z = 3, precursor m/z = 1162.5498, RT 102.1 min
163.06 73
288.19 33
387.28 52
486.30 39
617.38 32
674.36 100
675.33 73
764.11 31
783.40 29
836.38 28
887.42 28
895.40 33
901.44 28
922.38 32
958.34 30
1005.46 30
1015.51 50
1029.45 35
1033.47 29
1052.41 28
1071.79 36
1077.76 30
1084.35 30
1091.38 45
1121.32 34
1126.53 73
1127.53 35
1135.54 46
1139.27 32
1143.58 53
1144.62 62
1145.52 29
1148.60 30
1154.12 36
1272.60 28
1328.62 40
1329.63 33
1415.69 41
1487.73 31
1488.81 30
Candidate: GFDPFMNLVIDEC(cam)VEMATSGQQNNIGMVVIR isolated at M+1
P(correct): 0.80
Other possibilities: none close
Assignments:
163.06 73 unassigned
288.19 33 y2
387.28 52 y3
486.30 39 y4
617.38 32 y5
674.36 100 y6
675.33 73 unassigned
764.11 31 unassigned
783.40 29 unassigned
836.38 28 unassigned
887.42 28 unassigned
895.40 33 unassigned
901.44 28 y8
922.38 32 b8
958.34 30 unassigned
1005.46 30 unassigned
1015.51 50 y9
1029.45 35 unassigned
1033.47 29 unassigned
1052.41 28 unassigned
1071.79 36 unassigned
1077.76 30 unassigned
1084.35 30 unassigned
1091.38 45 unassigned
1121.32 34 unassigned
1126.53 73 y10-NH3
1127.53 35 y10-NH3 13C
1135.54 46 unassigned
1139.27 32 unassigned
1143.58 53 y10
1144.62 62 unassigned
1145.52 29 unassigned
1148.60 30 unassigned
1154.12 36 unassigned
1272.60 28 unassigned
1328.62 40 y12
1329.63 33 y12 13C
1415.69 41 y13
1487.73 31 unassigned
1488.81 30 unassigned

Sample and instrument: The biological material was derived from Homo sapiens. Proteolytic enzyme: trypsin. Recorded with HCD fragmentation (instrument: Orbitrap Fusion Lumos). Fragments were measured at unit resolution, so match them within 0.5 m/z.